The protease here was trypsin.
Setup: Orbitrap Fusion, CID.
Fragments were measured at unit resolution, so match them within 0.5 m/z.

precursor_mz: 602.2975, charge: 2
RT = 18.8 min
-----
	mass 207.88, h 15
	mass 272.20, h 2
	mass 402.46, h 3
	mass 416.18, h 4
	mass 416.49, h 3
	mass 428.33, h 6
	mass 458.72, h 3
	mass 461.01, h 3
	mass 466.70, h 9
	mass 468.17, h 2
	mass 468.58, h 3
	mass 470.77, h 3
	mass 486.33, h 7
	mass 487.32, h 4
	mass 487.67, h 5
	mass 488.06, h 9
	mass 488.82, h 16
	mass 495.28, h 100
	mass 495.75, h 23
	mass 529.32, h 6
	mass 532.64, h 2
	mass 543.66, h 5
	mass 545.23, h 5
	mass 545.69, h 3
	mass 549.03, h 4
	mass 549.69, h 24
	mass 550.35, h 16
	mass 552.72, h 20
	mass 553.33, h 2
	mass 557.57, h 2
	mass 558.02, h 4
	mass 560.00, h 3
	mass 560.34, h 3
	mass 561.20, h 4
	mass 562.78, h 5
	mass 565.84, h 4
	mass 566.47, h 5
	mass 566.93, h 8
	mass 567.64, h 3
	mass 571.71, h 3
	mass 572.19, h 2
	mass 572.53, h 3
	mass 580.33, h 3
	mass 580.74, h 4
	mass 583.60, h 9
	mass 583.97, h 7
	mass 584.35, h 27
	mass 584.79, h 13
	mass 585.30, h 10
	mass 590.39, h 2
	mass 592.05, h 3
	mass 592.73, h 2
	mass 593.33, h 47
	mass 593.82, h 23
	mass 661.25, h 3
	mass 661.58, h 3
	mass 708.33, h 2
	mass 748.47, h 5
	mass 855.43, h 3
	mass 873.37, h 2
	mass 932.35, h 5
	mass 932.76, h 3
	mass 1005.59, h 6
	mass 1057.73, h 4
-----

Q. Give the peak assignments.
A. 590.39 y5, 661.25 y6, 748.47 y7, 932.35 y9, 466.70 y9^2, 495.28 y10^2, 552.72 y11^2, 272.20 b3, 428.33 a5, 593.33 precursor-H2O^2

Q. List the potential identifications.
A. VDGPSSAEGKEK
Confidence: 99%
Other possibilities: none found

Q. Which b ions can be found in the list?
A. b3.

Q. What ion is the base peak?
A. The m/z 495.28 peak is y10^2, meaning the last 10 residues (GPSSAEGKEK), charge 2+.